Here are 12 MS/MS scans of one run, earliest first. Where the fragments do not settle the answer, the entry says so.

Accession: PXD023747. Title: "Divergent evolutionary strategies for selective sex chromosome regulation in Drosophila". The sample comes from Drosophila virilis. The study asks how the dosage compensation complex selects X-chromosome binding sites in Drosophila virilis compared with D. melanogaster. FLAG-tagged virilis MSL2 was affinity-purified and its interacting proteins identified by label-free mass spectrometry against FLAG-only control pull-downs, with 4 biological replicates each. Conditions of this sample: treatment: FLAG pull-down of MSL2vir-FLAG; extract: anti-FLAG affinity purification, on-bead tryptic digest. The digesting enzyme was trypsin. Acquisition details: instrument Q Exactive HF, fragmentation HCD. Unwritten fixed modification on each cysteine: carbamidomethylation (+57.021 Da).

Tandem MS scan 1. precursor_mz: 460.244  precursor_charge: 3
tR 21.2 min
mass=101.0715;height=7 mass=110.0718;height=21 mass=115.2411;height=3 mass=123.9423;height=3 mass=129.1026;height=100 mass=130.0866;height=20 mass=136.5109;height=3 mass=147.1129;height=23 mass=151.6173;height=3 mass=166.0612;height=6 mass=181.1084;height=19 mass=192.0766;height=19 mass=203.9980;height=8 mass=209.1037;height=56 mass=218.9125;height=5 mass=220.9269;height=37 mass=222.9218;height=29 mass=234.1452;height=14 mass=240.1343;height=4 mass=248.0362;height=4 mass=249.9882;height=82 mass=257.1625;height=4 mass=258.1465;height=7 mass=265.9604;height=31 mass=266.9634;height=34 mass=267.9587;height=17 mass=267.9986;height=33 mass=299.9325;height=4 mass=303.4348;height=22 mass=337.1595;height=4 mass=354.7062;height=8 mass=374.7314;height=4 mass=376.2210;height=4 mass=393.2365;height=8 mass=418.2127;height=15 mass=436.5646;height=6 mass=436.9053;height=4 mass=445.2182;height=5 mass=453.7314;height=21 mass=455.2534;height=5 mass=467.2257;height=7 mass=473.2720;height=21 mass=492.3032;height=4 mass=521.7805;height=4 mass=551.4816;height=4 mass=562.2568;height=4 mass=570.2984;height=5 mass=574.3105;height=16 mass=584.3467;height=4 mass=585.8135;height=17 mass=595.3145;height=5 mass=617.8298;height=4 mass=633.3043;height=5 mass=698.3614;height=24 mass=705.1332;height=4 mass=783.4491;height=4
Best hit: AHQAIRNDPTQK
Confidence: fairly high
Calculated mass: 1377.7113 Da | Intensity explained: 40% | Bonds covered: 6 of 11 | Order not fixed by the main ion series: A4-D8, T10-Q11
Identified fragments:
m/z 101.0715: imm. Q
m/z 110.0718: imm. H
m/z 129.1026: y1-H2O
m/z 130.0866: y1-NH3
m/z 147.1129: y1
m/z 181.1084: a2
m/z 209.1037: b2
m/z 257.1625: y2-H2O
m/z 258.1465: y2-NH3
m/z 337.1595: b3
m/z 376.2210: y3
m/z 436.5646: y11+++
m/z 445.2182: b8-NH3++
m/z 453.7314: b8++
m/z 473.2720: y4
m/z 521.7805: y9++
m/z 585.8135: y10++

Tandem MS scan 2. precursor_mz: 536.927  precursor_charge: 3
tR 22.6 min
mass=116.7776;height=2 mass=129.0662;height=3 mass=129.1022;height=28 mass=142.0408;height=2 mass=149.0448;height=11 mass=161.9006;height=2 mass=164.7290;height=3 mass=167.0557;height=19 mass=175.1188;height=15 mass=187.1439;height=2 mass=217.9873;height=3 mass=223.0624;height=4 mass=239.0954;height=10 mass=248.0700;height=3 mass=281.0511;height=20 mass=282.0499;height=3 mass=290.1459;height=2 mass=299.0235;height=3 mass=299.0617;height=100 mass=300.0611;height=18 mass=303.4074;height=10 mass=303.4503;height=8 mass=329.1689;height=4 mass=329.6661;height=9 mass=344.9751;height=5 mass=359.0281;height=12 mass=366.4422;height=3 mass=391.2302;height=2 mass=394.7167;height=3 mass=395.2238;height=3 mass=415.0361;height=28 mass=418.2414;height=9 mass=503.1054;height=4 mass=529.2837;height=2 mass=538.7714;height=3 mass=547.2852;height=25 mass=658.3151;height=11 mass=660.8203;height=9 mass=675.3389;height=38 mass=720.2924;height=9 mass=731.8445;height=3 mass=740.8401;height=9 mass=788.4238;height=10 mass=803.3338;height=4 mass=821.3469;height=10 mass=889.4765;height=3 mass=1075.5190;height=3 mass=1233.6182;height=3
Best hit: KCSGTGETIQEKDR
Confidence: high
Calculated mass: 1607.7573 Da | Intensity explained: 36% | Bonds covered: 11 of 13 | Order not fixed by the main ion series: G4-T5, G6-E7
Identified fragments:
m/z 175.1188: y1
m/z 290.1459: y2
m/z 329.1689: y5-H2O++
m/z 329.6661: y5-NH3++
m/z 394.7167: y6++
m/z 418.2414: y3
m/z 547.2852: y4
m/z 658.3151: y5-NH3
m/z 660.8203: y12++
m/z 675.3389: y5
m/z 720.2924: b7
m/z 731.8445: y13-H2O++
m/z 740.8401: y13++
m/z 788.4238: y6
m/z 803.3338: b8-H2O
m/z 821.3469: b8
m/z 889.4765: y7
m/z 1075.5190: y9
m/z 1233.6182: y11

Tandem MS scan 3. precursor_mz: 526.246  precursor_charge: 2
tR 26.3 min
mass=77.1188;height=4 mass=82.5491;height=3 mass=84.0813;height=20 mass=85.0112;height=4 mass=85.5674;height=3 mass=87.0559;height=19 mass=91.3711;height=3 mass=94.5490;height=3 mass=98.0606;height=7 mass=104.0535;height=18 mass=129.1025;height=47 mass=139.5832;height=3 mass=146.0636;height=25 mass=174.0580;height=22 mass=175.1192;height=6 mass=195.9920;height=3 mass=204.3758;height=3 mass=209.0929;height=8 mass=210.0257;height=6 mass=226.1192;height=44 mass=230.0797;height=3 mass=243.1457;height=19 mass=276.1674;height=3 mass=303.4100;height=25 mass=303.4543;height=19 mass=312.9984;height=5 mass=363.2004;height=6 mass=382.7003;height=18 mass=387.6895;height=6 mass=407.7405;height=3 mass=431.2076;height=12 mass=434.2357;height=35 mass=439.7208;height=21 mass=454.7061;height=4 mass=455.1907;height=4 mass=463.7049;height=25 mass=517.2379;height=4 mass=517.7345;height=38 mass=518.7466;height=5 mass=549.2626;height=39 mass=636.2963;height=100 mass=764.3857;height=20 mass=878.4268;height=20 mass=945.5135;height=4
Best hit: (+42.01)-MNKSDASTR
Confidence: high
Calculated mass: 1050.4764 Da | Intensity explained: 65% | Bonds covered: 8 of 8 | Order not fixed by the main ion series: none
Identified fragments:
m/z 84.0813: imm. K-NH3
m/z 87.0559: imm. N
m/z 104.0535: imm. M
m/z 146.0636: a1
m/z 174.0580: b1
m/z 175.1192: y1
m/z 243.1457: internal NK
m/z 276.1674: y2
m/z 363.2004: y3
m/z 382.7003: y7++
m/z 431.2076: y8-NH3++
m/z 434.2357: y4
m/z 439.7208: y8++
m/z 517.2379: parent-H2O++
m/z 517.7345: parent-NH3++
m/z 549.2626: y5
m/z 636.2963: y6
m/z 764.3857: y7
m/z 878.4268: y8

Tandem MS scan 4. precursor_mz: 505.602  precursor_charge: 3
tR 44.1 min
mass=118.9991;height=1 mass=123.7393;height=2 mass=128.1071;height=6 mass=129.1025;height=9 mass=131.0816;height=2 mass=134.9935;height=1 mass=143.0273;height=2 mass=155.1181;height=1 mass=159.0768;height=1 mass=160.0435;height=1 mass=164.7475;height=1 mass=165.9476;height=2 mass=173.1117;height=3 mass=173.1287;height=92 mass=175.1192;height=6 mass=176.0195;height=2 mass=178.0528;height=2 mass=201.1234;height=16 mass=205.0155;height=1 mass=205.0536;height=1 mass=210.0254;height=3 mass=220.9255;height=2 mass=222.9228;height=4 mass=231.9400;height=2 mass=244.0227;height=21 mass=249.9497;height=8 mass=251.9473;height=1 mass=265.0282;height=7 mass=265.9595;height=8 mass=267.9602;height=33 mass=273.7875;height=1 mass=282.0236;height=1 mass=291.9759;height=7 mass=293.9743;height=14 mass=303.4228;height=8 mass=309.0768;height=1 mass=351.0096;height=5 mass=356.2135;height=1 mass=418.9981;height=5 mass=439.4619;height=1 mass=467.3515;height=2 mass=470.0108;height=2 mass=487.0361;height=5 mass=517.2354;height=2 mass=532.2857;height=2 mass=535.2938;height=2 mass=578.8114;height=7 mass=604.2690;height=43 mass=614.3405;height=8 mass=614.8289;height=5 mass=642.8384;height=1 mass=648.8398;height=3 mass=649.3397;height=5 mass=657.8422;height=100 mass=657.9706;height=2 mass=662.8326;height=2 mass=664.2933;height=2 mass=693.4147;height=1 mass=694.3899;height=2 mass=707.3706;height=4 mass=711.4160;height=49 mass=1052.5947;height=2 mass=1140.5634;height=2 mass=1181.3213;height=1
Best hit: TVSASSRDPPTLQR
Confidence: fairly high
Calculated mass: 1513.7849 Da | Intensity explained: 54% | Bonds covered: 6 of 13 | Order not fixed by the main ion series: S3-A4, S6-D8, P9-Q13
Identified fragments:
m/z 131.0816: internal SA-CO
m/z 159.0768: internal SA
m/z 173.1287: a2
m/z 175.1192: y1
m/z 201.1234: b2
m/z 356.2135: y6++
m/z 535.2938: y9++
m/z 578.8114: y10++
m/z 648.8398: y12-H2O++
m/z 649.3397: y12-NH3++
m/z 657.8422: y12++
m/z 693.4147: y6-H2O
m/z 694.3899: y6-NH3
m/z 707.3706: y13++
m/z 711.4160: y6

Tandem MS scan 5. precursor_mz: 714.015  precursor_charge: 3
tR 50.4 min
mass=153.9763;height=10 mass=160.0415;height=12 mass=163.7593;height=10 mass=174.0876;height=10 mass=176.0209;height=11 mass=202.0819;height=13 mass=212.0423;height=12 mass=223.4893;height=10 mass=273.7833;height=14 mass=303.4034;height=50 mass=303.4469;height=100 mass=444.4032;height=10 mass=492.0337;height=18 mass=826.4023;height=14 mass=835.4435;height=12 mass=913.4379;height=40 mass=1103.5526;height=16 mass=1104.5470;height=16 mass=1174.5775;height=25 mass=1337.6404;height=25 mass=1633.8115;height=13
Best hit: NSISSGSAVYAGYEKEPQPR
Confidence: fairly high
Calculated mass: 2139.0233 Da | Intensity explained: 39% | Bonds covered: 6 of 19 | Order not fixed by the main ion series: N1-S2, G6-V9, G12-R20
Identified fragments:
m/z 174.0876: a2
m/z 202.0819: b2
m/z 826.4023: y15++
m/z 913.4379: y17++
m/z 1103.5526: y9
m/z 1104.5470: y9 isotope
m/z 1174.5775: y10
m/z 1337.6404: y11
m/z 1633.8115: y15-H2O

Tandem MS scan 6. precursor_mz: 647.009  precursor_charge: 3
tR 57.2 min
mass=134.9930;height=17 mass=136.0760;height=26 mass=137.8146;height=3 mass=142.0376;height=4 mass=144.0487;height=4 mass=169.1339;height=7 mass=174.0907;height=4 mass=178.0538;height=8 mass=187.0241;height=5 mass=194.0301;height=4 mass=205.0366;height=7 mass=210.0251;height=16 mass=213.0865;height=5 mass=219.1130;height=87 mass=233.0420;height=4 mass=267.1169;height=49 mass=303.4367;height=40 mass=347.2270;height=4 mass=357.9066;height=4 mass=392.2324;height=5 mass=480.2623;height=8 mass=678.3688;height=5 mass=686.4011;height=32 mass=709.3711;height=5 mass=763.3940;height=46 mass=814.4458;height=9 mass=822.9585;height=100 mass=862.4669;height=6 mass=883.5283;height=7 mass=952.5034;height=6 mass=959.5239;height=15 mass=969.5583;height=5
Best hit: YMPIRFTAPVSSNQTVK
Confidence: fairly high
Calculated mass: 1938.0033 Da | Intensity explained: 55% | Bonds covered: 5 of 16 | Order not fixed by the main ion series: Y1-M2, P3-A8, S11-Q14, T15-K17
Identified fragments:
m/z 136.0760: imm. Y
m/z 267.1169: a2
m/z 347.2270: y3
m/z 480.2623: y9++
m/z 686.4011: internal PIRFTA
m/z 709.3711: y13-NH3++
m/z 763.3940: y7
m/z 814.4458: y15-NH3++
m/z 822.9585: y15++
m/z 862.4669: y8
m/z 959.5239: y9

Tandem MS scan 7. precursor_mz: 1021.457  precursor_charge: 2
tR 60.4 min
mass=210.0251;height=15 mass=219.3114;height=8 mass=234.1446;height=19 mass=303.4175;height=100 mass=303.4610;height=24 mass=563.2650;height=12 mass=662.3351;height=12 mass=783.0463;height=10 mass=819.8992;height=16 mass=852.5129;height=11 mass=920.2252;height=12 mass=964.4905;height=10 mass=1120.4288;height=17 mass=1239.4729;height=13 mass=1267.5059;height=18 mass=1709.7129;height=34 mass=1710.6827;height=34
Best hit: (+42.01)-MDDSREESQFIVDDVSK
Confidence: fairly high
Calculated mass: 2040.8946 Da | Intensity explained: 35% | Bonds covered: 7 of 16 | Order not fixed by the main ion series: M1-D3, S4-Q9, S16-K17
Identified fragments:
m/z 234.1446: y2
m/z 563.2650: y5
m/z 662.3351: y6
m/z 819.8992: y14++
m/z 1120.4288: b9
m/z 1267.5059: b10
m/z 1709.7129: b14

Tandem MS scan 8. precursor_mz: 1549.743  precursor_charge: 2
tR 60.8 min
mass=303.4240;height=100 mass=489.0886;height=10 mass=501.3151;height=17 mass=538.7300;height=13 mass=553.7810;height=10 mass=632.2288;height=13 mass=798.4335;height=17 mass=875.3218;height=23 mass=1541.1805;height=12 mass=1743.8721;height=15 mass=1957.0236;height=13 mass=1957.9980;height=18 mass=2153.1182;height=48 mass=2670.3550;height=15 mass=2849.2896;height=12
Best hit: (+42.01)-MENQSNEAPVAAAAAAEVSSTTQPAEPTKR
Confidence: low
Identified fragments:
m/z 501.3151: y4
m/z 632.2288: b5
m/z 798.4335: y7
m/z 875.3218: b7
m/z 1743.8721: y17
m/z 1957.0236: y20
m/z 2153.1182: y22

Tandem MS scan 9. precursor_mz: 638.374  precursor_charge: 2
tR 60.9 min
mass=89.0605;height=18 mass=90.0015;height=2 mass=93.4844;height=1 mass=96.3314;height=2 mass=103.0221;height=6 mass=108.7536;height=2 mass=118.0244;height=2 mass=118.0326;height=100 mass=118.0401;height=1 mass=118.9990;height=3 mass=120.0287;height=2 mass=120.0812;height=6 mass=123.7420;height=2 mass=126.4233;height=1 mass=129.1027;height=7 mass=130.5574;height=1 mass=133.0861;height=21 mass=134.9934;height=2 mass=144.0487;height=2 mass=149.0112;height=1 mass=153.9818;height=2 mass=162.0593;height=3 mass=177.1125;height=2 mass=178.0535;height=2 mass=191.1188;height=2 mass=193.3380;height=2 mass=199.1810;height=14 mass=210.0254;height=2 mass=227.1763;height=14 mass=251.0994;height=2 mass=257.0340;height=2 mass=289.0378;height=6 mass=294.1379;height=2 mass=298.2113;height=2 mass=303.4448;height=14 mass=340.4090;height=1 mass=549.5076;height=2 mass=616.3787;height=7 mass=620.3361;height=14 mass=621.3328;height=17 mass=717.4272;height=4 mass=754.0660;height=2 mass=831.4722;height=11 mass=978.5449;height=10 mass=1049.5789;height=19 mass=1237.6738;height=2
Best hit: ILAFNTSVAIAR
Confidence: fairly high
Calculated mass: 1274.7347 Da | Intensity explained: 26% | Bonds covered: 5 of 11 | Order not fixed by the main ion series: S7-R12
Identified fragments:
m/z 120.0812: imm. F
m/z 199.1810: a2
m/z 227.1763: b2
m/z 298.2113: b3
m/z 616.3787: y6
m/z 717.4272: y7
m/z 831.4722: y8
m/z 978.5449: y9
m/z 1049.5789: y10

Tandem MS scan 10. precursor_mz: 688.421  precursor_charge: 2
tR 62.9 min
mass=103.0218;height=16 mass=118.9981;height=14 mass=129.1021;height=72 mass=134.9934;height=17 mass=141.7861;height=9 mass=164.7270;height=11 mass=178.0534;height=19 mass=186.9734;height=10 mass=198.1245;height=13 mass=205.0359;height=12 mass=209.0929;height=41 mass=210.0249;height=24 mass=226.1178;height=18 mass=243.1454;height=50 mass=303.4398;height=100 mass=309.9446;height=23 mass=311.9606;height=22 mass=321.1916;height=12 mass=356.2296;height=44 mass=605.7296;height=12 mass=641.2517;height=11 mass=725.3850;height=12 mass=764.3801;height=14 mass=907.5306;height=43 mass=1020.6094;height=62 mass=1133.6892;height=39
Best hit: NKLLTIAFNTLK
Confidence: fairly high
Calculated mass: 1374.8235 Da | Intensity explained: 45% | Bonds covered: 3 of 11 | Order not fixed by the main ion series: N1-K2, T5-K12
Identified fragments:
m/z 129.1021: y1-H2O
m/z 226.1178: b2-NH3
m/z 243.1454: b2
m/z 356.2296: b3
m/z 907.5306: y8
m/z 1020.6094: y9
m/z 1133.6892: y10

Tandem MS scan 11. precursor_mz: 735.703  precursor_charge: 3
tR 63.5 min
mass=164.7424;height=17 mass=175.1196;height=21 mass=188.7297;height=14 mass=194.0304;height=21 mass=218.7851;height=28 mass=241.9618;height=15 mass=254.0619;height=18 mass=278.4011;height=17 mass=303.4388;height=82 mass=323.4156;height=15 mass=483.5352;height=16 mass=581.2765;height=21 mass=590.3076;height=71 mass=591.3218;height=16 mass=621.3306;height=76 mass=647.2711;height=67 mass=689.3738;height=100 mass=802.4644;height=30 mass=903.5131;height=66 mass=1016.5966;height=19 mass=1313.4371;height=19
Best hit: RMNNMPENTTLTIVGQVMR
Confidence: fairly high
Calculated mass: 2204.0864 Da | Intensity explained: 50% | Bonds covered: 7 of 18 | Order not fixed by the main ion series: R1-M5, P6-T10, G15-M18
Identified fragments:
m/z 175.1196: y1
m/z 590.3076: y5
m/z 647.2711: b5
m/z 689.3738: y6
m/z 802.4644: y7
m/z 903.5131: y8
m/z 1016.5966: y9

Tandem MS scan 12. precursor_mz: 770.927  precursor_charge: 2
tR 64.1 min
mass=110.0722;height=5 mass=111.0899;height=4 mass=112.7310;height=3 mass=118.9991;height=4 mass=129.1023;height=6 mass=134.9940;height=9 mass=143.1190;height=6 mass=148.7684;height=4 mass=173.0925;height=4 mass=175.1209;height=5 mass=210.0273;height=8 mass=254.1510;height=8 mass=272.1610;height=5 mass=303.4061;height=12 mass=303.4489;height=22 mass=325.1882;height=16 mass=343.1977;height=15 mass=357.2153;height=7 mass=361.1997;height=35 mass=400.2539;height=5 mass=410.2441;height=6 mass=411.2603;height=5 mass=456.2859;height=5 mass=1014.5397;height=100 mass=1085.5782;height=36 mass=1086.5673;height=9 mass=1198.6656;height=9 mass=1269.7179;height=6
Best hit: AVTALAPVVTAADWR
Confidence: fairly high
Calculated mass: 1539.8409 Da | Intensity explained: 72% | Bonds covered: 6 of 14 | Order not fixed by the main ion series: A1-T3, P7-D13
Identified fragments:
m/z 143.1190: a2
m/z 173.0925: internal TA
m/z 175.1209: y1
m/z 254.1510: b3-H2O
m/z 272.1610: b3
m/z 325.1882: b4-H2O
m/z 343.1977: b4
m/z 357.2153: internal TALA
m/z 361.1997: y2
m/z 456.2859: b5
m/z 1014.5397: y9
m/z 1085.5782: y10
m/z 1198.6656: y11
m/z 1269.7179: y12